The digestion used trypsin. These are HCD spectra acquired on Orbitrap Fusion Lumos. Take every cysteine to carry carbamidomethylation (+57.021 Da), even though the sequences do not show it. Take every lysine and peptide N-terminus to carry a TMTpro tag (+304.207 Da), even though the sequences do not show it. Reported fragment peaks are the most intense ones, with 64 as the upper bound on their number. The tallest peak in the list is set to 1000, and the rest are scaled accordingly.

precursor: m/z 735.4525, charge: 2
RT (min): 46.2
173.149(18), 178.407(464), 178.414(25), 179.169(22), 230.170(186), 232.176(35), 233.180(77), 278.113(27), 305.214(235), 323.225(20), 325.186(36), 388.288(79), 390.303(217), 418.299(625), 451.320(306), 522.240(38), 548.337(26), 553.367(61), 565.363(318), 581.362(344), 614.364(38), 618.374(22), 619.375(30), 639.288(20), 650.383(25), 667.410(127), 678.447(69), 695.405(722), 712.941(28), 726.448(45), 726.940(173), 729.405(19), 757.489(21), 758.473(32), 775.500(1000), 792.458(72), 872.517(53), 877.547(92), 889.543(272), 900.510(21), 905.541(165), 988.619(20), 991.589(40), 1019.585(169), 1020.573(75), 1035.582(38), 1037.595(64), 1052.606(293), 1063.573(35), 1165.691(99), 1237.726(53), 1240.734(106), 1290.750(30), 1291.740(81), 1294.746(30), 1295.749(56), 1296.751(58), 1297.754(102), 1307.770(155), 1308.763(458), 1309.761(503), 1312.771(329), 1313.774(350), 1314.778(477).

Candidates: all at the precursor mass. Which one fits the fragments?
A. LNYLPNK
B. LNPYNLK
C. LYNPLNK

C, sequence LYNPLNK. Matched b and y ions by option: 8 for A, 6 for B and 12 for C.

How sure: 99%
Identified fragments: 278.11: internal YN | 305.21: intact tag | 325.19: internal NPL | 390.30: a1 | 418.30: b1 | 451.32: y1 | 548.34: y2-NH3 | 553.37: a2 | 565.36: y2 | 581.36: b2 | 667.41: a3 | 678.45: y3 | 695.41: b3 | 726.45: p-H2O²⁺ | 726.94: p-NH3²⁺ | 757.49: y4-H2O | 758.47: y4-NH3 | 775.50: y4 | 792.46: b4 | 872.52: y5-NH3 | 877.55: a5 | 889.54: y5 | 905.54: b5 | 991.59: a6 | 1019.59: b6 | 1035.58: y6-NH3 | 1052.61: y6